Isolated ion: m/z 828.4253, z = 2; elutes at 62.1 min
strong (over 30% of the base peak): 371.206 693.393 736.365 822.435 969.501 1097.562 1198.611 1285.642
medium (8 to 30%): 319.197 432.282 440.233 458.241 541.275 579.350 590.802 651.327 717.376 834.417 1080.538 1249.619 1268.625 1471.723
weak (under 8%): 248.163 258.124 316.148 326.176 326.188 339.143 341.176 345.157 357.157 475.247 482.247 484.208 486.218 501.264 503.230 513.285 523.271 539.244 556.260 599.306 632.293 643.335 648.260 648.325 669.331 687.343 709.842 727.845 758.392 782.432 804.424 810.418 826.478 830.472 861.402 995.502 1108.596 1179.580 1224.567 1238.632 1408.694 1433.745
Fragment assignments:
1285.642  y11
1198.611  y10
969.501  y8
1097.562  y9
736.365  y12++
822.435  y7
693.393  y6
371.206  b3
432.282  y4
1080.538  y9-NH3
541.275  b5-H2O
319.197  y3
1471.723  y12
458.241  b4
1268.625  y11-NH3
579.350  y5
440.233  b4-H2O
590.802  y10-H2O++
834.417  b7
687.343  b6
804.424  y7-H2O
248.163  y2
345.157  AWS internal
258.124  AW internal
1224.567  b10
669.331  b6-H2O
727.845  y12-NH3++
1408.694  b12
Call: LAWSTQFENFLATK (prob. 0.99)
Formula: C78H114N18O22
Precursor error: +0.3 ppm
Intensity explained: 74%
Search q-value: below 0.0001
Neutral mass: 1654.836 Da

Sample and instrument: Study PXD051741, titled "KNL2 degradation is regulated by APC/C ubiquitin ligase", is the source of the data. The sample was obtained from Arabidopsis thaliana. Sample details: extract: IgG bead affinity purification, in-gel tryptic digest. The sample was digested using trypsin. The mass spectrometer was maXis.